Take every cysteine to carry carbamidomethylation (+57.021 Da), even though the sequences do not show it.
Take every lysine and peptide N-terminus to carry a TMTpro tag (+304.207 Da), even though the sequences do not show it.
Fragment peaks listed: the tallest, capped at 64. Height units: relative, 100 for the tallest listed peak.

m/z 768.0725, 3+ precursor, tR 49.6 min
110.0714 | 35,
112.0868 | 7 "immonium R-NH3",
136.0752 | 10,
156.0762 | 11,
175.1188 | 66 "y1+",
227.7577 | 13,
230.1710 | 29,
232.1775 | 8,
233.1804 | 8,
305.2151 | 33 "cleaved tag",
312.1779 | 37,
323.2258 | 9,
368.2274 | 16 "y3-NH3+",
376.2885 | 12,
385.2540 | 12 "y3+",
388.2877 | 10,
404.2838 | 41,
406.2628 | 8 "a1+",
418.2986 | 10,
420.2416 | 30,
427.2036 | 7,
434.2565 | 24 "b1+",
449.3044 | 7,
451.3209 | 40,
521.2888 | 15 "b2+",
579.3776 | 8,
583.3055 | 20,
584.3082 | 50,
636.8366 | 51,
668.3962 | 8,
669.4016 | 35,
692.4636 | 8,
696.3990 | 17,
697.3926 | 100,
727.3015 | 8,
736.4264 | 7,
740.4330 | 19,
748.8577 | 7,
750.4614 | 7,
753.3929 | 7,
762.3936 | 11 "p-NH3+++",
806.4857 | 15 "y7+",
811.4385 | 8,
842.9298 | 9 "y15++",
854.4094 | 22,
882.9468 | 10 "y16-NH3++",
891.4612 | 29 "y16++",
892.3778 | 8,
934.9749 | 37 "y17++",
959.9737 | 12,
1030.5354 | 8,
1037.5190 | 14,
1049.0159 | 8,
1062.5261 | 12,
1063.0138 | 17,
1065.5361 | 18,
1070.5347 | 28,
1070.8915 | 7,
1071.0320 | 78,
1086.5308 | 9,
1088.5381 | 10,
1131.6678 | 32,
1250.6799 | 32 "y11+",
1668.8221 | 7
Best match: ESPPTVDSTQQPNPLPLR plus a sodium ion in place of a proton (+21.982 Da), site not determined
P(correct): 40%
Other candidates: n/a
Precursor neutral mass: 2301.196 Da

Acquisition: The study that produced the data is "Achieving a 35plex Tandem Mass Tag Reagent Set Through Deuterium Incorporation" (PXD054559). This sample is of Homo sapiens origin. Sample details: material: cells. The digestion used trypsin. Fragmented by HCD.